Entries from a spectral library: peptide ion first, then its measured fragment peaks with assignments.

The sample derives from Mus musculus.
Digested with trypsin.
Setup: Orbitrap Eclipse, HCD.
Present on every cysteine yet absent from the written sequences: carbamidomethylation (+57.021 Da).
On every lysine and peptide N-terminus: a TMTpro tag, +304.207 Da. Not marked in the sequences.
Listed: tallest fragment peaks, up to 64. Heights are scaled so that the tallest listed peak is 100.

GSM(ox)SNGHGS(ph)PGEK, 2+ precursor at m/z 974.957
181.577	19	?
230.170	17	?
232.176	4	?
233.180	10	?
276.216	5	?
305.214	19	cleaved tag
362.236	8	b_1
388.288	13	?
421.273	8	a_2
449.268	9	b_2
451.320	32	y_1
532.305	7	b_3-CH4SO
580.363	8	y_2
619.337	4	b_4-CH4SO
637.384	11	y_3
733.380	10	b_5-CH4SO
734.437	89	y_4
786.432	4	?
790.401	15	b_6-CH4SO
797.378	7	b_5
803.458	9	y_5-H3PO4
854.399	6	b_6
860.479	38	y_6-H3PO4
873.450	6	?
878.489	7	?
879.972	4	?
884.965	17	?
893.970	100	?
899.466	13	?
902.975	28	?
916.964	9	?
925.969	45	parent-H3PO4²⁺
927.460	24	b_7-CH4SO
934.974	11	?
942.958	11	parent-CH4SO²⁺
963.463	6	a_7
984.482	11	b_8-CH4SO
991.458	10	b_7
997.538	7	y_7-H3PO4
1035.493	5	?
1036.477	4	?
1048.478	5	b_8
1053.503	48	?
1054.561	10	y_8-H3PO4
1071.513	8	?
1117.502	27	b_9-H3PO4
1135.511	5	y_8-NH3
1168.601	5	y_9-H3PO4
1255.637	5	y_10-H3PO4
1312.656	4	?
1336.620	7	?
1354.628	6	?
1557.767	5	?
1608.775	6	?
1612.790	4	?
1613.795	5	?
1625.795	14	?
1626.797	19	?
1629.805	10	?
1631.811	15	?
1644.808	5	?
1689.794	4	?
1690.797	5	?
1695.814	4	?
How sure: 99%